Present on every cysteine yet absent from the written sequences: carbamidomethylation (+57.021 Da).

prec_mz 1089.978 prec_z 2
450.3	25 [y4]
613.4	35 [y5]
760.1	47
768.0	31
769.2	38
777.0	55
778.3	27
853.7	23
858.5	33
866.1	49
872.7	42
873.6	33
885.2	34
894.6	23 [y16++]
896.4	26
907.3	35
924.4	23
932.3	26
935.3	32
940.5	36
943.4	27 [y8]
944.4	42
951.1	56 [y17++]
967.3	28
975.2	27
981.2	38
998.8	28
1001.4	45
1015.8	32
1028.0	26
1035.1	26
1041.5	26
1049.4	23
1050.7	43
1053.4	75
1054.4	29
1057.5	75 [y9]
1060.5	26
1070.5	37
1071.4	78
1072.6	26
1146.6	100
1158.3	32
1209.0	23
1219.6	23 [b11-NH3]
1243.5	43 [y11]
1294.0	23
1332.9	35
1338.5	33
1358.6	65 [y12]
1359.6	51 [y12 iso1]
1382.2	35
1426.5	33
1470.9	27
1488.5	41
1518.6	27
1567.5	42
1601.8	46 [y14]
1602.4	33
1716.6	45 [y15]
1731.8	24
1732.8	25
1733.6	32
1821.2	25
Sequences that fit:
1) FMLADNEDGENAMQYFGVK, 0.99
Molecular formula: C95H139N23O32S2 | Matched intensity: 22% | Backbone bonds with an ion: 10 of 18 | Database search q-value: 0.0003 | Taxon: Ceratopteris richardii | Neutral mass: 2177.941 Da | Order not fixed by the main ion series: F1-M2, N6-E7, G9-E10, A12-Q14, F16-K19

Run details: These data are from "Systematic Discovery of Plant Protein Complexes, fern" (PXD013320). The sample was prepared from Ceratopteris richardii. Sample details: run type: fraction series; material: frond extract; extract: native extract, size exclusion chromatography. The proteins underwent trypsin digestion. Acquisition was done on Orbitrap Fusion. Low-resolution MS/MS; allow 0.5 m/z on fragment masses.